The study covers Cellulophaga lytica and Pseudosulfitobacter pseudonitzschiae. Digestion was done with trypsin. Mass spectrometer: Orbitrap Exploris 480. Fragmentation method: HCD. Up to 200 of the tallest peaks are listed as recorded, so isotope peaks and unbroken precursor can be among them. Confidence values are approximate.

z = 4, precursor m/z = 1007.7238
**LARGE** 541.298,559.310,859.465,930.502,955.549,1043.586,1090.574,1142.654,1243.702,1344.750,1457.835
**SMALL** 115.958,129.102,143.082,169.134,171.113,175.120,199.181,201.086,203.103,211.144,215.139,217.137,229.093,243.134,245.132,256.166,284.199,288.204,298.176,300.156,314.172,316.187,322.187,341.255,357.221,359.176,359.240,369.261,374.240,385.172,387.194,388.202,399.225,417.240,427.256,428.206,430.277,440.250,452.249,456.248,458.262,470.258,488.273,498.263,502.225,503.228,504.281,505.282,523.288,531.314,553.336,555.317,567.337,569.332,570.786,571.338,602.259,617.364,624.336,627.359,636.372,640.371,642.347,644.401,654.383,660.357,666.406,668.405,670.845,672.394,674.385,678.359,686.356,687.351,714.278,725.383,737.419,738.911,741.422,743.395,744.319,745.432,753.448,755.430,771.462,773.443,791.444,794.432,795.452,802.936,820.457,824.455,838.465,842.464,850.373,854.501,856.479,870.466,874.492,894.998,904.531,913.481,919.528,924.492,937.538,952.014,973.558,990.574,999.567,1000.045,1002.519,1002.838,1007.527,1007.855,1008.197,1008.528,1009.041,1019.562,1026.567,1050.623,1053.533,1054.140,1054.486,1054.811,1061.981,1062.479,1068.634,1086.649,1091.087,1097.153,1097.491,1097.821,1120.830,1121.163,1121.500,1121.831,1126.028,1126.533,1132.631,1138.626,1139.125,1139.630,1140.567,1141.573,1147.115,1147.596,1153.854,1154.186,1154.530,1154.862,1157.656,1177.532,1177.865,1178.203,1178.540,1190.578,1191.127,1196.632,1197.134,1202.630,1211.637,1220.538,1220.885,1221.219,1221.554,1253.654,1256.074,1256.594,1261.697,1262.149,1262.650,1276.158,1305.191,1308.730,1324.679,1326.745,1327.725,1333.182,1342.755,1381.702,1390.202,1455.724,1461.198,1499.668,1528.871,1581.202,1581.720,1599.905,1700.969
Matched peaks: y(1) 175.120; y(2) 288.204; y(3) 359.240; y(4) 430.277; y(5) 567.337; y(6) 666.406; y(7) 795.452; y(8) 924.492; y(9) 1053.533; y(10) 1140.567; y(10)^2 570.786; y(11) 1253.654; y(12)^2 670.845; y(18)^2 1061.981; y(19)^2 1126.028; y(21)^2 1256.074; y(26)^3 1054.140; y(27)^3 1097.153; y(28)^3 1120.830; y(29)^3 1153.854; y(30)^3 1177.532; y(31)^3 1220.538; b(2) 143.082; b(3) 256.166; b(6) 569.332; b(7) 668.405; y(18)^2+i 1062.479; y(27)^3+i 1097.491; y(27)^3+2i 1097.821; y(28)^3+i 1121.163; y(28)^3+2i 1121.500; y(28)^3+3i 1121.831; y(19)^2+i 1126.533; y(10)+i 1141.573; y(29)^3+i 1154.186; y(29)^3+2i 1154.530; y(29)^3+3i 1154.862; y(30)^3+i 1177.865; y(30)^3+2i 1178.203; y(30)^3+3i 1178.540
Sequence: AALIEAVAEYDEELMEKFFEDEDSISEEEVHAALR (confidence 0.90)
Mods: none; Calculated monoisotopic mass: 4026.8568 Da; Precursor mass error: +2.3 ppm; Share of listed intensity explained: 13%; Bonds covered: 23 of 34; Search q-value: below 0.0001; Source protein: Elongation factor G (fusA, F0REZ0); Species: Cellulophaga lytica; Order not fixed by the main ion series: Y10-L14, M15-E16, F18-D23
Probably mixed in: TTLTAAITTVLANAGLSELR [z=2] - b(2) 203.103; b(3) 316.187; b(5) 488.273; y(4) 504.281; b(6) 559.310; y(5) 617.364; b(7) 672.394; y(6) 674.385; b(8) 773.443; y(8) 859.465; b(9) 874.492; y(9) 930.502; b(10) 973.558; y(10) 1043.586; b(11) 1086.649; y(11) 1142.654; y(12) 1243.702; b(14) 1342.755; y(13) 1344.750; y(14) 1457.835; y(15) 1528.871; b(17) 1599.905